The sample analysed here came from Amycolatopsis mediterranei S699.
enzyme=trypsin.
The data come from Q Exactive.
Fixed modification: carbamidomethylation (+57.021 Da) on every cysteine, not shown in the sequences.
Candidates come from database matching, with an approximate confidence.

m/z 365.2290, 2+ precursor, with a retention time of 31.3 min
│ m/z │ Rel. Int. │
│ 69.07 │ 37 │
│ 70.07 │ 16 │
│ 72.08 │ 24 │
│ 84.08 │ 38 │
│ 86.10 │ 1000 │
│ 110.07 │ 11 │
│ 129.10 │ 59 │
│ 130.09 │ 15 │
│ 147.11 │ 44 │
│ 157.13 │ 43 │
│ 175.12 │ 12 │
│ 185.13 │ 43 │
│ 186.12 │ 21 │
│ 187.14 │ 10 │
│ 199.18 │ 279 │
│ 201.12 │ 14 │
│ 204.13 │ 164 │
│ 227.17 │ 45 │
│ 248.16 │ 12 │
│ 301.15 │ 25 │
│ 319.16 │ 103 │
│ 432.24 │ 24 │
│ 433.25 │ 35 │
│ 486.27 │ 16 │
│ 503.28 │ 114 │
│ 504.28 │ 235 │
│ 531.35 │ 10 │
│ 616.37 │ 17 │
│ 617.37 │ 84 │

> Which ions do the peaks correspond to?
m/z 147.11: y1+
m/z 204.13: y2+
m/z 319.16: y3+
m/z 503.28: y5+
m/z 616.37: y6+
m/z 227.17: b2+
m/z 129.10: y1-H2O+
m/z 130.09: y1-NH3+
m/z 186.12: y2-H2O+
m/z 301.15: y3-H2O+
m/z 199.18: a2+
m/z 157.13: internal-IA-CO
m/z 185.13: internal-IA
m/z 84.08: immonium K-NH3
m/z 86.10: immonium L/I

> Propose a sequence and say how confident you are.
IIALDGK
Estimated probability: 98%
Runners-up: none close

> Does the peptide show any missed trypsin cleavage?
No missed sites.

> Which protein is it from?
Succinate--CoA ligase [ADP-forming] subunit beta (sucC, A0A9R0NRH5), residues 201 to 207 (shared; other genes: 1).

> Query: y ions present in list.
y1, y2, y3, y5 and y6.